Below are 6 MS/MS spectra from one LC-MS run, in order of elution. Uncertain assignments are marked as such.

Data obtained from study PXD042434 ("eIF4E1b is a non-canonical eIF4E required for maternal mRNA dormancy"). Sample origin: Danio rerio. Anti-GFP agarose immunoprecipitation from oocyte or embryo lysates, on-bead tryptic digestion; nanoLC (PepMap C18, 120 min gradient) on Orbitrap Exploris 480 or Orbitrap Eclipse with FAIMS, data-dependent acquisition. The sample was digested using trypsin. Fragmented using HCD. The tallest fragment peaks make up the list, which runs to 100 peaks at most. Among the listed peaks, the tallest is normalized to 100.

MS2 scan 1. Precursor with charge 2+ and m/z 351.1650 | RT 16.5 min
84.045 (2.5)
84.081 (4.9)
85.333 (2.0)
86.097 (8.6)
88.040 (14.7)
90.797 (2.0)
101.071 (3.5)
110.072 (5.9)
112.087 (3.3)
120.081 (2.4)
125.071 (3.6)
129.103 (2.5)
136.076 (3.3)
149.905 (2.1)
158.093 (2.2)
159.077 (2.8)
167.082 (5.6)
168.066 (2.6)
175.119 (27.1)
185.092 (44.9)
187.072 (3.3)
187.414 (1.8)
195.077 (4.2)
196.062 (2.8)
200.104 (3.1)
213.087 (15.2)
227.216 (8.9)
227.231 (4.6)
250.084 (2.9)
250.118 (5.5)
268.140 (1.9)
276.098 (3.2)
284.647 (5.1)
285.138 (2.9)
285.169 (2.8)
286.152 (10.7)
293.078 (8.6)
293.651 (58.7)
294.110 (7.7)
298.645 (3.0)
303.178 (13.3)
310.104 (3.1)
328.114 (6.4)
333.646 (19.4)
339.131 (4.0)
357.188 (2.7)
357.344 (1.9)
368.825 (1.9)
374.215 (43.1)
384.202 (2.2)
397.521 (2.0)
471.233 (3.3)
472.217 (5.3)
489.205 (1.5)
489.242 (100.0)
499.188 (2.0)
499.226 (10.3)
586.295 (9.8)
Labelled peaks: nothing assigned
Rank 1: unknown

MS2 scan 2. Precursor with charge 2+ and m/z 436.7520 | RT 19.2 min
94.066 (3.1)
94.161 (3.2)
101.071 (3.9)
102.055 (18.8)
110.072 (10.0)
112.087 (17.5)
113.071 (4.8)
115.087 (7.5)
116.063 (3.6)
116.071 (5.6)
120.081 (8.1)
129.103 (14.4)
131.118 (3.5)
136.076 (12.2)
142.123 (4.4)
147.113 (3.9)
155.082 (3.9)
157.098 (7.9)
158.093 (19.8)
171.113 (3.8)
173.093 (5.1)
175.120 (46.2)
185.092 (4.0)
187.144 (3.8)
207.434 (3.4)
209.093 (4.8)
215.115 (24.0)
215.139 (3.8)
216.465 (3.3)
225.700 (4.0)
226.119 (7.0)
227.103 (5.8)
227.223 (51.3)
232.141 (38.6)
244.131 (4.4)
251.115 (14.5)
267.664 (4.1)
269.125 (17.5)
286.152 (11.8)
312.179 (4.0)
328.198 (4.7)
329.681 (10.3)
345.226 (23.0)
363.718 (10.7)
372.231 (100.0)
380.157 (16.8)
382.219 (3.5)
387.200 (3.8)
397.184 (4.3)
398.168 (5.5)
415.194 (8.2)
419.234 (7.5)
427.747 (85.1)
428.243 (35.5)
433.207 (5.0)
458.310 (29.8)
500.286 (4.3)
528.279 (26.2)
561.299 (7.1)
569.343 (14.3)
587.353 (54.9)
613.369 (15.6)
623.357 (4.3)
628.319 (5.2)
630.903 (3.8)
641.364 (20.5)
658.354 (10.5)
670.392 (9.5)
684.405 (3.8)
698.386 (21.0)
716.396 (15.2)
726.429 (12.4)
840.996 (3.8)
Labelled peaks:
- y1, 175.120
- y2, 232.141
- y3, 345.226
- y4, 458.310
- y5, 587.353
- y6++, 372.231
- b2, 286.152
- b3, 415.194
- b4, 528.279
- b5, 641.364
- b6, 698.386
- y1-NH3, 158.093
- y2-NH3, 215.115
- y3-NH3, 328.198
- y5-H2O, 569.343
- y6-NH3, 726.429
- y6-NH3++, 363.718
- b2-NH3, 269.125
- b3-H2O, 397.184
- b3-NH3, 398.168
- b5-H2O, 623.357
- b5-H2O++, 312.179
- a1, 102.055
- a3, 387.200
- a4, 500.286
- a5, 613.369
- a6, 670.392
- parent-H2O++, 427.747
- parent-NH3++, 428.243
- internal IG, 171.113
- immonium R-NH3, 112.087
Rank 1: ERELIGR (95%)
Bond coverage: 6 of 6; Organism: Danio rerio

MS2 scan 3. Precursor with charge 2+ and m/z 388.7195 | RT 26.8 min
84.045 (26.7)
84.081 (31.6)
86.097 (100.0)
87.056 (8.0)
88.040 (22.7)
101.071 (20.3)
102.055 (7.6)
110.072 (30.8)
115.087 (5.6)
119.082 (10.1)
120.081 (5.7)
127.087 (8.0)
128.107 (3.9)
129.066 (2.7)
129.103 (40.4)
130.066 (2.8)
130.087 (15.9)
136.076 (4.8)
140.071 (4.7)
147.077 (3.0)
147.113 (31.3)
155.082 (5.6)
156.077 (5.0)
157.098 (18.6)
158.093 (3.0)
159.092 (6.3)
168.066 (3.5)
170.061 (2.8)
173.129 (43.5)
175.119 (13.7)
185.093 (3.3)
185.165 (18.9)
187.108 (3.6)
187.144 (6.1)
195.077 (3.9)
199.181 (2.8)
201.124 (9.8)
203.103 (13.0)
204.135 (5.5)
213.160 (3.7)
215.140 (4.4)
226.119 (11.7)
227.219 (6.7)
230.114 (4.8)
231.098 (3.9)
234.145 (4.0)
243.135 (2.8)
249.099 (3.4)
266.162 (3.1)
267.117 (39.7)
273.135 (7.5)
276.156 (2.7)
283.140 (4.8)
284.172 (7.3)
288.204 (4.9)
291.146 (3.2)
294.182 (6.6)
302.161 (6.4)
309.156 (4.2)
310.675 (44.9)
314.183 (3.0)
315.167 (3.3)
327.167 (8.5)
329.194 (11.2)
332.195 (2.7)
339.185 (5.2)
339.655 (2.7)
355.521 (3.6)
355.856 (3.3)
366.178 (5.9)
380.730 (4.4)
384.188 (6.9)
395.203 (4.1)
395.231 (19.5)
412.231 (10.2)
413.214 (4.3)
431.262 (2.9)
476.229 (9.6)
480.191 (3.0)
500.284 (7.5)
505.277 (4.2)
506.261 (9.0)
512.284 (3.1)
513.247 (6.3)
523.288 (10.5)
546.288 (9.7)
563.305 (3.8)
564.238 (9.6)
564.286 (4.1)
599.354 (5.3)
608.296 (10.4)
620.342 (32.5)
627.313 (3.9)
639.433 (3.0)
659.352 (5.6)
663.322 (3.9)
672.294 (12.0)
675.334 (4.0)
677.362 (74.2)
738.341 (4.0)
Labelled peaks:
- y1, 147.113
- y2, 294.182
- y3, 395.231
- y4, 523.288
- y5, 620.342
- y5++, 310.675
- y6, 677.362
- y6++, 339.185
- b2, 157.098
- y1-NH3, 130.087
- y4-H2O, 505.277
- y4-NH3, 506.261
- y5-NH3++, 302.161
- y6-H2O, 659.352
- a2, 129.103
- internal GPQ, 283.140
- internal PQT-H2O, 309.156
- internal PQT, 327.167
- internal GPQT, 384.188
- immonium Q-NH3, 84.045
- immonium K-NH3, 84.081
- immonium Q, 101.071
- immonium F, 120.081
Rank 1: VGPQTFK (95%)
Bond coverage: 6 of 6; Organism: Danio rerio

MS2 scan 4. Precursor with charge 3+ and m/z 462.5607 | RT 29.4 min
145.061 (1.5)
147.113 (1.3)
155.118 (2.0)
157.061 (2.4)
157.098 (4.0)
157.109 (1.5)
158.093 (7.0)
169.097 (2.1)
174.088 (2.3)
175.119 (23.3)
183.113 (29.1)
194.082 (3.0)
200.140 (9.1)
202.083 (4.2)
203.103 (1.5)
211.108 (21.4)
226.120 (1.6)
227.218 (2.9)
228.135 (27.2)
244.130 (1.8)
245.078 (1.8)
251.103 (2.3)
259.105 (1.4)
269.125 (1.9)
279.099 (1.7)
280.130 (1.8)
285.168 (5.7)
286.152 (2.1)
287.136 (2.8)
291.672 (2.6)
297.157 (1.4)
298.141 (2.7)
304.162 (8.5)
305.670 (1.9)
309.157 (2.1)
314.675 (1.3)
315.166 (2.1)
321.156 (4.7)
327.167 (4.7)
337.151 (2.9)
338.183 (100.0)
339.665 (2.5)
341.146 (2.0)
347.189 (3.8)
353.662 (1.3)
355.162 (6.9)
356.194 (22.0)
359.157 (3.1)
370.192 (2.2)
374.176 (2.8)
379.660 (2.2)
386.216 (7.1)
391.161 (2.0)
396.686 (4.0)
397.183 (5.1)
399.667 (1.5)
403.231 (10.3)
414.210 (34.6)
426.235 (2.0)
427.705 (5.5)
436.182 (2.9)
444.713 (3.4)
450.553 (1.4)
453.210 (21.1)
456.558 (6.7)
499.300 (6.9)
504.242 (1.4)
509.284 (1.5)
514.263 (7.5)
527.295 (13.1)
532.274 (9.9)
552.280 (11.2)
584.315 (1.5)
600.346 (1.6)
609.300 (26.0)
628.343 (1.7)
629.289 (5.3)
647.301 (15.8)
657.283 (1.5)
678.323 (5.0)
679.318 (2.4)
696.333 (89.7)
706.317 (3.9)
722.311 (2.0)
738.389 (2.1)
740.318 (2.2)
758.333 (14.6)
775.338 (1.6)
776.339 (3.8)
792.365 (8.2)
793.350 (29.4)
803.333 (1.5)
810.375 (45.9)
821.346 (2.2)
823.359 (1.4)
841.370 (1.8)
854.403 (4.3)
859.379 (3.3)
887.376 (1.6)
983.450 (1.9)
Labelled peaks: nothing assigned
Rank 1: no confident match
A peptide near this m/z would explain some peaks: LNSGVDYR/2 at m/z 462.23, with y1 175.119, b2 228.135, b3 315.166, y2 338.183, y3 453.210, y4 552.280, y5 609.300, y6 696.333, y7 810.375

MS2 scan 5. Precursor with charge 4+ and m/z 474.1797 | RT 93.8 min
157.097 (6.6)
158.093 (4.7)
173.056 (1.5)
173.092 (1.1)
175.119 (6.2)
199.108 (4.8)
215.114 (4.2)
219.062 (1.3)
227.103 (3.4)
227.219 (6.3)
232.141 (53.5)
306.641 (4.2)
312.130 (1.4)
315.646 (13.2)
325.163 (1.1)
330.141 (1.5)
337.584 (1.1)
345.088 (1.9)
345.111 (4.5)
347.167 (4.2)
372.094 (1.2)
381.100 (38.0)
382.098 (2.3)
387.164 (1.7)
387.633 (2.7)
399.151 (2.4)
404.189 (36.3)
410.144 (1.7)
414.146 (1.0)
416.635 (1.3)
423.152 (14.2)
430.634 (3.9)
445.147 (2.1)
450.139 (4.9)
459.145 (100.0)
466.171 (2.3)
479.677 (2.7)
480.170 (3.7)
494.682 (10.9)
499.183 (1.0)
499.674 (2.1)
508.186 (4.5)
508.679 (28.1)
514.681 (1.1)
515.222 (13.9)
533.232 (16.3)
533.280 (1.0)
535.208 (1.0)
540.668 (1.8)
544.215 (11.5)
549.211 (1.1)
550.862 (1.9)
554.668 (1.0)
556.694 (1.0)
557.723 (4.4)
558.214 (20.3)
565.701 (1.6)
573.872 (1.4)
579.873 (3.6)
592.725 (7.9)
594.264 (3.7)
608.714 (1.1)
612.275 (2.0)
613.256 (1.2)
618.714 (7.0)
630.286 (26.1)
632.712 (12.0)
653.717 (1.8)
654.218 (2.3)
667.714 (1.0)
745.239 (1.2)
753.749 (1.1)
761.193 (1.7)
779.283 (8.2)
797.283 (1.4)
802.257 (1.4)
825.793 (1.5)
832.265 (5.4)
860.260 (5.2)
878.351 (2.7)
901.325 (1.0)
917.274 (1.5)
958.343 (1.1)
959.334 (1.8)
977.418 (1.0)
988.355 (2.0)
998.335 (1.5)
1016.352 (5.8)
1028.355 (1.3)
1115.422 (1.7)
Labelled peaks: nothing assigned
Rank 1: unidentified

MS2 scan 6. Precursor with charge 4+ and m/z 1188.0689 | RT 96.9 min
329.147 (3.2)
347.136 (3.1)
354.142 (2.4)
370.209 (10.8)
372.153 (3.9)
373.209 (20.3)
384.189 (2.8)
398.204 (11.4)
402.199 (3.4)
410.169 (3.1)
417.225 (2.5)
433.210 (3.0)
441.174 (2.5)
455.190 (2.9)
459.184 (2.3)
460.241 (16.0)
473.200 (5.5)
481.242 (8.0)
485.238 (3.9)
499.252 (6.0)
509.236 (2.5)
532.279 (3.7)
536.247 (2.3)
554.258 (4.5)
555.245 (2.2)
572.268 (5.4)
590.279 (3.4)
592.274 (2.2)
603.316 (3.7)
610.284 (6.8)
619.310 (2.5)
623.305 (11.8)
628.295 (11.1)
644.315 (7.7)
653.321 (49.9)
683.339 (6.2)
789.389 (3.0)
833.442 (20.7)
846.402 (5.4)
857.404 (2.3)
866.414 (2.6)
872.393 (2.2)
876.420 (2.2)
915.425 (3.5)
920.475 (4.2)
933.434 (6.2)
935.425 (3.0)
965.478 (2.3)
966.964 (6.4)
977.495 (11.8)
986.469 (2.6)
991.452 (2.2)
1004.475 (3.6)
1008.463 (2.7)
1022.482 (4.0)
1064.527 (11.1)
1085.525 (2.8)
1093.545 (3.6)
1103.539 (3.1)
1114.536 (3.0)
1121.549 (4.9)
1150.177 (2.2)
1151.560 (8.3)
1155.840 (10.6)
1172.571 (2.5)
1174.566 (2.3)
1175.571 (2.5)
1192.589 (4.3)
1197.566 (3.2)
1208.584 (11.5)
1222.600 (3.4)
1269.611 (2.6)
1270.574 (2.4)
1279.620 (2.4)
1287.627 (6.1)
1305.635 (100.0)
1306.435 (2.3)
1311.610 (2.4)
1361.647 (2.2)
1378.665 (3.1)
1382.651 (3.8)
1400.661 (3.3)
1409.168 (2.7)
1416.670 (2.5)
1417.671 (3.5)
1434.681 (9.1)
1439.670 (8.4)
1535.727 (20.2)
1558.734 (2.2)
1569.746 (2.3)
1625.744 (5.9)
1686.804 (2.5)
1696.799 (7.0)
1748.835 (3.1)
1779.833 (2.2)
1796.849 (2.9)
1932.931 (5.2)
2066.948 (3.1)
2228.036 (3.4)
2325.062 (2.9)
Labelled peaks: nothing assigned
Rank 1: no confident match